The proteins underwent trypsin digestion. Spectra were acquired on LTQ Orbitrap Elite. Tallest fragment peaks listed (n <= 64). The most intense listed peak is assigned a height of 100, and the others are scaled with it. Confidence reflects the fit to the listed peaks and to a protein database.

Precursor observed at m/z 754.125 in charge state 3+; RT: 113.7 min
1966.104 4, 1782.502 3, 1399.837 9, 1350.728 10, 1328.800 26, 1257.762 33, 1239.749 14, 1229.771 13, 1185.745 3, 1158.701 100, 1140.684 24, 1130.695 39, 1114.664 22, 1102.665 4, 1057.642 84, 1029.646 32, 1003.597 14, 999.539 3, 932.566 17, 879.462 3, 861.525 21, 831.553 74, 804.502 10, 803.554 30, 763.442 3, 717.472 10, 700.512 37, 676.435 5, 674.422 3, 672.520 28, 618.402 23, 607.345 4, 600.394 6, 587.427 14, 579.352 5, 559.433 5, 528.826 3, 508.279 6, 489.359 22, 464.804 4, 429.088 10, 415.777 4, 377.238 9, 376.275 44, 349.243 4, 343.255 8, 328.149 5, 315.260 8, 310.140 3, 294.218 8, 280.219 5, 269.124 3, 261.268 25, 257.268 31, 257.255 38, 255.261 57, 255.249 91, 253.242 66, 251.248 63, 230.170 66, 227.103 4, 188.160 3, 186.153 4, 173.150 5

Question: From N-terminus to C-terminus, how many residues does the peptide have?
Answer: Number of residues: 15.

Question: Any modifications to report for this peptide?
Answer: Yes. Mods: a TMT 6/10/11-plex tag on the N-terminus, a TMT 6/10/11-plex tag on K1 and a TMT 6/10/11-plex tag on K15.

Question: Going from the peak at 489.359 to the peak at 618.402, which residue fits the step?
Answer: The two peaks differ by 129.043; this matches glutamate (E), residue mass 129.043.

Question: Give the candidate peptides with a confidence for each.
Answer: [TMT6plex]-K[TMT6plex]LMPETVAAGSVEIK[TMT6plex] [99%]

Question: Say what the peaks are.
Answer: 227.10: internal PE, 230.17: tag ion, 294.22: b1++, 310.14: internal PET-H2O, 328.15: internal PET, 376.28: y1+, 464.80: b4++, 489.36: y2+, 559.43: a1+, 587.43: b1+, 600.39: y3-H2O+, 618.40: y3+, 672.52: a2+, 700.51: b2+, 717.47: y4+, 763.44: b11-H2O++, 803.55: a3+, 804.50: y5+, 831.55: b3+, 861.53: y6+, 932.57: y7+, 1003.60: y8+, 1029.65: a5+, 1057.64: b5+, 1102.67: y9+, 1130.70: a6+, 1140.68: b6-H2O+, 1158.70: b6+, 1229.77: a7+, 1239.75: b7-H2O+, 1257.76: b7+, 1328.80: b8+, 1399.84: b9+

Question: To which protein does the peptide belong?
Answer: Mitochondrial glutamate carrier 1 (A0A3Q2CF16), residues 141 to 155.